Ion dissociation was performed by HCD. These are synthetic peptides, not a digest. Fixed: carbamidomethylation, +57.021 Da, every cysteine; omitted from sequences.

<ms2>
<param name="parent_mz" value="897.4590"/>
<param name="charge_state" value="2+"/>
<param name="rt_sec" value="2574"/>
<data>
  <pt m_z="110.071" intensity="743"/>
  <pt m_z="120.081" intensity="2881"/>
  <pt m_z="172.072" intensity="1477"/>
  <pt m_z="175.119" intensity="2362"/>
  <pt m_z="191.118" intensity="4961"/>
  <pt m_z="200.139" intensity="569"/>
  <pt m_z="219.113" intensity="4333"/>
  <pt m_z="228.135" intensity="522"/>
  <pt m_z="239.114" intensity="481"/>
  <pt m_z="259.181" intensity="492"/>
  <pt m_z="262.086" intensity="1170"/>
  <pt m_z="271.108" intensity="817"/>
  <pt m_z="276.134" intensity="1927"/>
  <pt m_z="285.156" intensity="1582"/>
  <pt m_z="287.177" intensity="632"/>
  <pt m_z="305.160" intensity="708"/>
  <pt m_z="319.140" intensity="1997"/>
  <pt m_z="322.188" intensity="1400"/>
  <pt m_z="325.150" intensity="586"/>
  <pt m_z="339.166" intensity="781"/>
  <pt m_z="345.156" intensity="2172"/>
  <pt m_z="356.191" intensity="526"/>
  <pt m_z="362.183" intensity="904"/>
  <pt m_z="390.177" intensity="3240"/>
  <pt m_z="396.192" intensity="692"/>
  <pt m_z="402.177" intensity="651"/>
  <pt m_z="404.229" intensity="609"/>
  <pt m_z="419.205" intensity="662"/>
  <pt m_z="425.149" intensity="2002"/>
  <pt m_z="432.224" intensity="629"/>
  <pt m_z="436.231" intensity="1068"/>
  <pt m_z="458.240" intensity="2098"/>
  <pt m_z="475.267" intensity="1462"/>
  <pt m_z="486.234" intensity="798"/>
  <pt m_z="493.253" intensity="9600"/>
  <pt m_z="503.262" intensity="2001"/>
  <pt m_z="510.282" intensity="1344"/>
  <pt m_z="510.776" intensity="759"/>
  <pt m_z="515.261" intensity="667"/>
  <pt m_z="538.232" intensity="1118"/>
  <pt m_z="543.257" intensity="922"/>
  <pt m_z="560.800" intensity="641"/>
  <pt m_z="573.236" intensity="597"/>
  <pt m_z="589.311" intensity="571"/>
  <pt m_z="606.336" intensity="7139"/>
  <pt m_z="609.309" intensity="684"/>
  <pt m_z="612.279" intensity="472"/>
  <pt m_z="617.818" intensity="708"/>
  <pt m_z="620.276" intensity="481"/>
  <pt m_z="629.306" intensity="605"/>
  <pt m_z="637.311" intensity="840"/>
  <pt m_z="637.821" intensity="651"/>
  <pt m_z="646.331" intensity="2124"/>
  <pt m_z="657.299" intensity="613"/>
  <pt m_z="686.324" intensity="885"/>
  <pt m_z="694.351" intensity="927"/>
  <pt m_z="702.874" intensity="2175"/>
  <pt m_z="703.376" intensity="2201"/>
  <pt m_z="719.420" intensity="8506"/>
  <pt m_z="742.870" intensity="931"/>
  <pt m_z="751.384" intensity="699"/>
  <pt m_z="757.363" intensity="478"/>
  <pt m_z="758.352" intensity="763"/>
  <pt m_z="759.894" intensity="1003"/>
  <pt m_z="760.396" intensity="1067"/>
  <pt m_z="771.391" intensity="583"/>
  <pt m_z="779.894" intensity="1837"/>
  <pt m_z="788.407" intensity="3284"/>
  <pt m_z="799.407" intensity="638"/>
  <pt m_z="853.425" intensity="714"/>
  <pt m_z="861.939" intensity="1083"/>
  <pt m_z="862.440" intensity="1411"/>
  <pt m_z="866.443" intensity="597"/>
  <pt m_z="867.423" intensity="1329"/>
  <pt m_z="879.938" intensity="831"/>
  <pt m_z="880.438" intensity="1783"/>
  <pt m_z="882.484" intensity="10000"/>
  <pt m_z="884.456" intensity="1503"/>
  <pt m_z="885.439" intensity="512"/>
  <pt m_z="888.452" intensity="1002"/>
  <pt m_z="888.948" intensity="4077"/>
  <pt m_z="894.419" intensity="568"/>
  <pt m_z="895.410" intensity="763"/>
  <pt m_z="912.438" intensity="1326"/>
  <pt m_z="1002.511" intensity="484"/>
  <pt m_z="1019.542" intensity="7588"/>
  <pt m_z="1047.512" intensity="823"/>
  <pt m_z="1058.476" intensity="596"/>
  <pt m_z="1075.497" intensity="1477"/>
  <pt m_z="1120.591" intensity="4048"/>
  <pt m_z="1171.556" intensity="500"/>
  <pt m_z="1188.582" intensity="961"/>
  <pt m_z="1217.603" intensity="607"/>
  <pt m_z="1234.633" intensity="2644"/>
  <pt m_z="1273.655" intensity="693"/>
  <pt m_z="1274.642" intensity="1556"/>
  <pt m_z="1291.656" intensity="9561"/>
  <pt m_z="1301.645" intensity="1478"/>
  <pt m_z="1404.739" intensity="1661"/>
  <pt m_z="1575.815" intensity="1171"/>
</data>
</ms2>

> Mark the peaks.
175.119 y1 +R; 322.188 y2 +F; 436.231 y3 +N; 493.253 y4 +G; 606.336 y5 +L; 719.420 y6 +L; 882.484 y7 +Y; 1019.542 y8 +H; 1120.591 y9 +T; 560.800 y9^2+; 1234.633 y10 +N; 617.818 y10^2+; 1291.656 y11 +G; 646.331 y11^2+; 1404.739 y12 +L; 702.874 y12^2+; 759.894 y13^2+ +N; 1575.815 y14 +G; 788.407 y14^2+; 861.939 y15^2+ +F; 219.113 b2 +AF; 276.134 b3 +G; 390.177 b4 +N; 503.262 b5 +L; 912.438 b9; 1075.497 b10 +Y; 1188.582 b11 +L; 305.160 y2-NH3; 419.205 y3-NH3; 589.311 y5-NH3; 1002.511 y8-NH3; 1217.603 y10-NH3; 609.309 y10-NH3^2+; 1273.655 y11-H2O; 637.821 y11-NH3^2+; 751.384 y13-NH3^2+; 779.894 y14-NH3^2+; 853.425 y15-NH3^2+; 486.234 b5-NH3; 543.257 b6-NH3; 657.299 b7-NH3; 757.363 b8-H2O; 758.352 b8-NH3; 894.419 b9-H2O; 895.410 b9-NH3; 1058.476 b10-NH3; 1171.556 b11-NH3; 191.118 a2; 362.183 a4; 475.267 a5; 888.452 precursor-H2O^2+; 888.948 precursor-NH3^2+; 172.072 internal GN; 200.139 internal NL-CO; 228.135 internal NL; 239.114 internal TH; 285.156 internal GNL; 319.140 internal FGN; 402.177 internal THY; 432.224 internal FGNL; 515.261 internal THYL; 110.071 H immonium; 120.081 F immonium; 703.376 y12^2+ isotope; 760.396 y13^2+ isotope; 862.440 y15^2+ isotope

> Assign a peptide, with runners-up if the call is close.
1. AFGNLGNTHYLLGNFR (99%)

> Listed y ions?
y1, y2, y3, y4, y5, y6, y7, y8, y9, y10, y11, y12, y13, y14 and y15.

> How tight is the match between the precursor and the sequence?
Theoretical m/z = 897.4577, thus error = +1.4 ppm.

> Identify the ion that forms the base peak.
The peak at m/z 882.484 comes from y7, that is, the last 7 residues (YLLGNFR), charge 1+.

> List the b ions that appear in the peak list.
b2, b3, b4, b5, b9, b10 and b11.